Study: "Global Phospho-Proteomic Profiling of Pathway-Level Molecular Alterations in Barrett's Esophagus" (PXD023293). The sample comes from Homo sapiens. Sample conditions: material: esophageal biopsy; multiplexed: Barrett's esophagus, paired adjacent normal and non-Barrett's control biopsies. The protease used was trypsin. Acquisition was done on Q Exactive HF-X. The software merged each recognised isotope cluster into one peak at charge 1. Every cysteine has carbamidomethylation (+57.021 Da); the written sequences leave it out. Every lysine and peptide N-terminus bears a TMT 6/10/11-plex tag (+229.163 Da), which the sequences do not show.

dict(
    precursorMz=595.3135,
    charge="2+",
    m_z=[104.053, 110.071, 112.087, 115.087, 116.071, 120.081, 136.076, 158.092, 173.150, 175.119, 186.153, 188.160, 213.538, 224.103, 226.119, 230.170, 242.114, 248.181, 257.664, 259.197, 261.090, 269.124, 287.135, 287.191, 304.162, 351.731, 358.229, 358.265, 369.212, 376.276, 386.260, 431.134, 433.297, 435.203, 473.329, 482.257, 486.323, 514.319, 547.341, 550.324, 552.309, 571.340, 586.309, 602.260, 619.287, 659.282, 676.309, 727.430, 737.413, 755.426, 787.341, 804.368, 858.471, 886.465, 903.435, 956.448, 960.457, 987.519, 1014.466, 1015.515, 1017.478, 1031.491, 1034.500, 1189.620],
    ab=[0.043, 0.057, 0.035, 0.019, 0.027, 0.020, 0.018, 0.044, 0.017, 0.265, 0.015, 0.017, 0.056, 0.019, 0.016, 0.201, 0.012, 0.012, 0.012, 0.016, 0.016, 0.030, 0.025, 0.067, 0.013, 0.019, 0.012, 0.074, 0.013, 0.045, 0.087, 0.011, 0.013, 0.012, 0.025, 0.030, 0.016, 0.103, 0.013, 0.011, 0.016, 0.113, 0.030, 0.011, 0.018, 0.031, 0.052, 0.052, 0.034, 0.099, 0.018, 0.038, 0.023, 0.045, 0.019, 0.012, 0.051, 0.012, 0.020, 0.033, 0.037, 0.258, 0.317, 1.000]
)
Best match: GVQGPSMER (confidence 99%)
Theoretical neutral mass: 1188.6124 Da
Bond coverage: 7 of 8
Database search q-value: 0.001
Source protein: Isoform 2 of Kunitz-type protease inhibitor 1 (SPINT1, O43278-2)
Organism: Homo sapiens
Marked peaks: 1189.620 [parent]; 175.119 [y1]; 230.170 [whole tag]; 571.340 [b4]; 514.319 [b3]; 755.426 [b6]; 386.260 [b2]; 358.265 [a2]; 287.191 [b1]; 727.430 [a6]; 676.309 [y6]; 886.465 [b7]; 158.092 [y1-NH3]; 104.053 [immonium M]; 804.368 [y7]; 112.087 [immonium R-NH3]; 737.413 [b6-H2O]; 1015.515 [b8]; 659.282 [y6-NH3]; 586.309 [parent-H2O 2+]; 287.135 [y2-NH3]; 858.471 [a7]; 903.435 [y8]; 224.103 [GPS-H2O internal]; 619.287 [y5]; 787.341 [y7-NH3]; 259.197 [a1]; 486.323 [a3]; 304.162 [y2]; 987.519 [a8]; 242.114 [GPS internal]; 435.203 [y3]; 602.260 [y5-NH3]